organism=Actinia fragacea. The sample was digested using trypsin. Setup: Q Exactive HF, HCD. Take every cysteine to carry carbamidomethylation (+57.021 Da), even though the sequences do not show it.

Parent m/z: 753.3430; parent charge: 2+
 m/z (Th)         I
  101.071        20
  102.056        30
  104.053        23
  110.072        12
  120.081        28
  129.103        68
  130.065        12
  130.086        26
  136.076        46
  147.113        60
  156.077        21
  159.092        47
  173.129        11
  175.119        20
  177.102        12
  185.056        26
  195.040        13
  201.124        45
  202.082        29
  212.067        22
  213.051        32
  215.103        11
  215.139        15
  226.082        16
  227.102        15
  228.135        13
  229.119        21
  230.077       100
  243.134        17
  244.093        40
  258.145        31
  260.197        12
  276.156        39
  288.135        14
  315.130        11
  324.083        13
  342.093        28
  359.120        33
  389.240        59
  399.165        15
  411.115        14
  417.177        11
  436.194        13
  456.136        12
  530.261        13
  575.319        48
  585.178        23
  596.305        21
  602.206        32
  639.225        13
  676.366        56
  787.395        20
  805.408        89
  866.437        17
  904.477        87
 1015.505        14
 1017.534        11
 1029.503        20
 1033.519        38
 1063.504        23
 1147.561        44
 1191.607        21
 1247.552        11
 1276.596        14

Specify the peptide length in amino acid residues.
The peptide has 12 residues.

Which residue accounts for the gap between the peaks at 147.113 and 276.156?
The two peaks differ by 129.043; this matches glutamate (E), residue mass 129.043.

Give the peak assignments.
147.113: y1, 276.156: y2, 389.240: y3, 575.319: y4, 676.366: y5, 805.408: y6, 904.477: y7, 1033.519: y8, 1147.561: y9, 1276.596: y10, 230.077: b2, 359.120: b3, 602.206: b5, 129.103: y1-H2O, 130.086: y1-NH3, 258.145: y2-H2O, 787.395: y6-H2O, 1015.505: y8-H2O, 212.067: b2-H2O, 213.051: b2-NH3, 342.093: b3-NH3, 456.136: b4-NH3, 585.178: b5-NH3, 202.082: a2, 201.124: internal EV-CO, 215.139: internal LE-CO, 226.082: internal NE-H2O, 229.119: internal EV, 243.134: internal LE, 244.093: internal NE, 288.135: internal TW, 399.165: internal ETW-H2O, 417.177: internal ETW, 530.261: internal ETWL, 102.056: E immonium, 159.092: W immonium

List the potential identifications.
1. DNENEVETWLEK (99%)